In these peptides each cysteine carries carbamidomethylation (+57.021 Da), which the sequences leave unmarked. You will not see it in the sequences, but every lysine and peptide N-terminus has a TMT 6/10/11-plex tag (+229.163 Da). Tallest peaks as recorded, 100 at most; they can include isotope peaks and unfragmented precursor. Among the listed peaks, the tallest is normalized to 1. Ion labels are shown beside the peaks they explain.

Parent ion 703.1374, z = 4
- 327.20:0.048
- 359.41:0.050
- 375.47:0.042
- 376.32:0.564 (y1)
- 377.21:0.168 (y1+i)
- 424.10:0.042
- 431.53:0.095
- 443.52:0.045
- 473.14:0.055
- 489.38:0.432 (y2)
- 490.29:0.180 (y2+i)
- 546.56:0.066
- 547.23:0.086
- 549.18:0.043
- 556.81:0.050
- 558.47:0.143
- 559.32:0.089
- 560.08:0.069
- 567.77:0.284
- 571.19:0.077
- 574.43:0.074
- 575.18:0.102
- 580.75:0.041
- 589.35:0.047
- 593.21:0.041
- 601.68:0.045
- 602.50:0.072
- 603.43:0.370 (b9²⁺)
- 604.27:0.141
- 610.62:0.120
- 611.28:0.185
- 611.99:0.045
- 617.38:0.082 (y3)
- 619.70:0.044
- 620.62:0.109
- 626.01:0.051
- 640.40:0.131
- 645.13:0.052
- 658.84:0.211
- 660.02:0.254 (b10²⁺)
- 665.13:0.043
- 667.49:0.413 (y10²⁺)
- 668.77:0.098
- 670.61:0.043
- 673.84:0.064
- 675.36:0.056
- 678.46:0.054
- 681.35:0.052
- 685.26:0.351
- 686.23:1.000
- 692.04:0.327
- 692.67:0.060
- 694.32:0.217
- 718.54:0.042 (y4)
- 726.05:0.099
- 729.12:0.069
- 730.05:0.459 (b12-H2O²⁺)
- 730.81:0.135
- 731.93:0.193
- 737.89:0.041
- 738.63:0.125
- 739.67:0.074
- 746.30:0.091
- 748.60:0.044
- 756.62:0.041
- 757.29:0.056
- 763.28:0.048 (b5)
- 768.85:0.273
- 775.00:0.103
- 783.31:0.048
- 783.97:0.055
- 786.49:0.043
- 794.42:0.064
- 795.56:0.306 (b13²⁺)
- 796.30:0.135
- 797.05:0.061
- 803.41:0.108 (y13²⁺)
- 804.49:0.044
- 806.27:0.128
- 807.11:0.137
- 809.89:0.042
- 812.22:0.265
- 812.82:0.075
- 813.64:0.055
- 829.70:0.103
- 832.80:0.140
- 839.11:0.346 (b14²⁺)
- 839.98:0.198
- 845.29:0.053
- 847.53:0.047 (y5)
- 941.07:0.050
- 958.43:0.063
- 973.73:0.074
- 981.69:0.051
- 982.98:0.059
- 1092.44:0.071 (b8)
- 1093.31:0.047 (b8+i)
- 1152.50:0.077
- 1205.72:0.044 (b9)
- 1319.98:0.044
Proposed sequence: AAVYEVDDLLSALSNTAQ(deam)TQLK (highly likely, 85%); or AAVYEVDDLLSALSN(deam)TAQTQLK (less likely, 10%)
The site of the modification is ambiguous.
Modifications: deamidation on Q18; Matched intensity: 32%; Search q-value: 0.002; Taxon: Paratrimastix pyriformis; Observed mass: 2808.520 Da; Residues whose order the peaks leave open: A1-E5, V6-D8, S11-A12, N15-A17

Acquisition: Biological source: Paratrimastix pyriformis. Sample details: material: cells; tmt channels: differential centrifugation subcellular fractions (LOPIT). Proteolysis: trypsin. Spectra were recorded on Orbitrap Fusion using CID fragmentation. Fragments were measured at unit resolution, so match them within 0.5 m/z.